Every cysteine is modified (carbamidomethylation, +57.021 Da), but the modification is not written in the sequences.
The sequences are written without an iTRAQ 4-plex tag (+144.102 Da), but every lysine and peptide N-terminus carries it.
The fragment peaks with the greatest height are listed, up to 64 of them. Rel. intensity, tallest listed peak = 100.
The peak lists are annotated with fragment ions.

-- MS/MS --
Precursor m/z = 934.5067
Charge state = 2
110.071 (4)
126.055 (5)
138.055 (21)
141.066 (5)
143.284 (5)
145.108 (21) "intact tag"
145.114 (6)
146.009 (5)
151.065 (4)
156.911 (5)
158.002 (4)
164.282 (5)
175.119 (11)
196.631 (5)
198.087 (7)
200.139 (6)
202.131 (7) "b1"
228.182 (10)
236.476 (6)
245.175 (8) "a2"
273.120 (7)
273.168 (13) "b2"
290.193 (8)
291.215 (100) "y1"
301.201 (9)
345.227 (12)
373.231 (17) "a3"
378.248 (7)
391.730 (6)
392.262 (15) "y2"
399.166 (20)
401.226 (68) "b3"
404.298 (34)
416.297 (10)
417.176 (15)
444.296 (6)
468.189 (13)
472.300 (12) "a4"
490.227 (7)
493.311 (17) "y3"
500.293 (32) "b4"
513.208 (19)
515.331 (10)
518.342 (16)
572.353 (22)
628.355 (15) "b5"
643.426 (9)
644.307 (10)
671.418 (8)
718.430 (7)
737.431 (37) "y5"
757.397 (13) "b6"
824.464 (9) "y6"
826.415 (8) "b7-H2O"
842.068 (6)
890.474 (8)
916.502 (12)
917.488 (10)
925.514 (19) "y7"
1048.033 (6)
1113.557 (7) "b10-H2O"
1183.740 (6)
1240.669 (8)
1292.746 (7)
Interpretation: GAQVQESVTSPFTTK
Chance of being right: 0.99
Calculated mass: 1866.9931 Da | Precursor error: +3.1 ppm | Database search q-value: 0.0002

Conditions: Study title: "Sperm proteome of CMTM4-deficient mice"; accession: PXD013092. Species sampled: Mus musculus. Experimental condition: material: sperm; itraq mix: Cmtm4 knockout and wild type. Proteolysis was carried out with trypsin. The instrument used was Q Exactive.